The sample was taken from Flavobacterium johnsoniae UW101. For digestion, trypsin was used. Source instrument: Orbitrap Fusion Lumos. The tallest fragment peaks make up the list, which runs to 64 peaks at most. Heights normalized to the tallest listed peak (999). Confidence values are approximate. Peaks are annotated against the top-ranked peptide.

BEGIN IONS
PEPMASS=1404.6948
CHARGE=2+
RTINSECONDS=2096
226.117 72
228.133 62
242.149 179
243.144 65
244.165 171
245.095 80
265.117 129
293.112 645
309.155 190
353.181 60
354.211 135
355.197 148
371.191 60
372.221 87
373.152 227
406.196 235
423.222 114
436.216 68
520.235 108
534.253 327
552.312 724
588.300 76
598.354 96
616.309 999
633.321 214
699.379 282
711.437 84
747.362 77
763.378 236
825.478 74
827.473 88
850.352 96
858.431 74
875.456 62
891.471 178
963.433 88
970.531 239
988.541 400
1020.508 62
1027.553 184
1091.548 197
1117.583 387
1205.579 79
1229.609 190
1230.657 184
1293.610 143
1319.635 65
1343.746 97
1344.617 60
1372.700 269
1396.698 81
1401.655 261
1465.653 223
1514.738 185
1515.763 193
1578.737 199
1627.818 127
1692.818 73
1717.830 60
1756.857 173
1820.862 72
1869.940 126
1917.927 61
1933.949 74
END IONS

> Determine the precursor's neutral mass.
A neutral mass of 2807.375 Da follows from (m/z − 1.00728) × 2.

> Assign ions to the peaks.
244.165 = y2; 372.221 = y3; 616.309 = y5; 763.378 = y6; 891.471 = y7; 1020.508 = y8; 1091.548 = y9; 1293.610 = y11; 1465.653 = y13; 1578.737 = y14; 1820.862 = y16; 1933.949 = y17; 293.112 = b2; 406.196 = b3; 534.253 = b4; 633.321 = b5; 747.362 = b6; 875.456 = b7; 988.541 = b8; 1117.583 = b9; 1230.657 = b10; 1343.746 = b11; 1917.927 = b17; 354.211 = y3-H2O; 355.197 = y3-NH3; 552.312 = y5-CH4SO; 699.379 = y6-CH4SO; 827.473 = y7-CH4SO; 1027.553 = y9-CH4SO; 1229.609 = y11-CH4SO; 1401.655 = y13-CH4SO; 1514.738 = y14-CH4SO; 1627.818 = y15-CH4SO; 1756.857 = y16-CH4SO; 1869.940 = y17-CH4SO; 858.431 = b7-NH3; 970.531 = b8-H2O; 265.117 = a2; 1372.700 = precursor-CH4SO++; 226.117 = int(QP); 228.133 = int(QV); 242.149 = int(IQ); 243.144 = int(NK); 245.095 = int(PM[+15.9949]); 353.181 = int(EIQ-H2O); 371.191 = int(EIQ); 373.152 = int(PM[+15.9949]Q)

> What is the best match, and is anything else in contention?
YEIQVNKLEILGDSDAEKFPM[+15.9949]QPK
Assignment confidence: 99%
Alternative assignments: none close

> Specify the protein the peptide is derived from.
Asparagine--tRNA ligase (asnC, A5FME6), residues 84 to 107.